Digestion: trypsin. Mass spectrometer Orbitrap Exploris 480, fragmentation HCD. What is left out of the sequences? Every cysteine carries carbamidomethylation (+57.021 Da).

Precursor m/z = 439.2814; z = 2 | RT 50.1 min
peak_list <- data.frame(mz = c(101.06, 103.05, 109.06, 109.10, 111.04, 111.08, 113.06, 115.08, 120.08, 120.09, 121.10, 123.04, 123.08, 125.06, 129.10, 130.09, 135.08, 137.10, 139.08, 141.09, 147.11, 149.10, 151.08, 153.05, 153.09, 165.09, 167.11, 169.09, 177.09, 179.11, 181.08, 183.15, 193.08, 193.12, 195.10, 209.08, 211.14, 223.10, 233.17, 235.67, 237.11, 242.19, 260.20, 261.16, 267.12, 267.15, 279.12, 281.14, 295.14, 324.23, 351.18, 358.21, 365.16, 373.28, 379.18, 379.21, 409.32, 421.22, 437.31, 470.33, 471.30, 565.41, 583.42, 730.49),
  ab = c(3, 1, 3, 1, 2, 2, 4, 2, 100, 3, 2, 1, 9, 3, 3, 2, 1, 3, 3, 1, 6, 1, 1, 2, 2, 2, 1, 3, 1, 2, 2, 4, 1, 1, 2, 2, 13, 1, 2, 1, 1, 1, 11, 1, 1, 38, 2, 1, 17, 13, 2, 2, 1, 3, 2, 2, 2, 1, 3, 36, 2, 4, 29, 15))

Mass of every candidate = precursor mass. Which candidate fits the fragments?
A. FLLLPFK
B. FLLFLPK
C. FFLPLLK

Best fit: C
For the b and y ions, the match counts are 3 for A, 3 for B and 8 for C.

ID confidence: near certain, 99%
Interpreted peaks: F immonium 120.08, a2 267.15, y4 470.33, y5 583.42, b2 295.14, y6 730.49, internal LPL 324.23, internal LP 211.14, y2 260.20, y1 147.11, internal LP-CO 183.15, internal LPLL 437.31, y3 373.28, y1-H2O 129.10, internal FLPL 471.30, y1-NH3 130.09, internal FLP 358.21, internal FL-CO 233.17, y2-H2O 242.19, internal FL 261.16, y4(2+) 235.67